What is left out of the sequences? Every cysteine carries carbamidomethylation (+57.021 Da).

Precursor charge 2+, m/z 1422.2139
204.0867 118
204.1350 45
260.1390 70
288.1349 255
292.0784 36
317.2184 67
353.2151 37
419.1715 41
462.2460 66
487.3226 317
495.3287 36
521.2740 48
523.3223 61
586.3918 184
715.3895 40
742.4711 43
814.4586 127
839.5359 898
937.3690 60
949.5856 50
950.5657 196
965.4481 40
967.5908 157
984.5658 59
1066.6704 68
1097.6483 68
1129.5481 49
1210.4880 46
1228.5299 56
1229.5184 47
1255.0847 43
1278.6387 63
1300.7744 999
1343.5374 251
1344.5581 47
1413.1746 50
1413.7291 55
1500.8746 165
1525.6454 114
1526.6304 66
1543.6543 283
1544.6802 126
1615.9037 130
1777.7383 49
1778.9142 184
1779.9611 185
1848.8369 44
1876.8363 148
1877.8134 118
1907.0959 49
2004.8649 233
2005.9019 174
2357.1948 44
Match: TWMCTEQKYDTVPHVQPGVVGILGK
P(correct): 0.99
PTMs: only the fixed ones
Chemical formula: C127H199N33O37S2
Calculated mass: 2842.4146 Da
Mass error: -0.5 ppm
Bonds covered: 14 of 24
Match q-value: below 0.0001
Source protein: phosphoenolpyruvate carboxykinase (GTP) (DPMN_174514, A0A9D4E6I1)
Taxon: Dreissena polymorpha
Order not shown by the fragments: T1-W2, C4-Q7, K8-Y9, T11-V12, P13-H14, G18-V19, G21-I22, G24-K25
Peak annotations:
204.1350 y2 +GK
317.2184 y3 +L
487.3226 y5 +GI
586.3918 y6 +V
742.4711 y8 +GV
839.5359 y9 +P
967.5908 y10 +Q
1066.6704 y11 +V
1300.7744 y13 +PH
1500.8746 y15 +TV
1615.9037 y16 +D
1907.0959 y18 +KY
1278.6387 y23++
288.1349 b2 +TW
419.1715 b3 +M
937.3690 b7
1228.5299 b9 +KY
1343.5374 b10 +D
1543.6543 b12 +TV
1777.7383 b14 +PH
1876.8363 b15 +V
2004.8649 b16 +Q
950.5657 y10-NH3
1210.4880 b9-H2O
1525.6454 b12-H2O
1526.6304 b12-NH3
1255.0847 b22-H2O++
260.1390 a2
1848.8369 a15
1413.7291 precursor-NH3++
292.0784 int MC
353.2151 int PGVV
462.2460 int PHVQ
523.3223 int PGVVGI

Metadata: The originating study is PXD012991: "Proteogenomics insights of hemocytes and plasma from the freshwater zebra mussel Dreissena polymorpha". The sample derives from Dreissena polymorpha. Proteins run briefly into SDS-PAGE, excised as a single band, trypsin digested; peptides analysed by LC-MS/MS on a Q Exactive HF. Protease used: trypsin.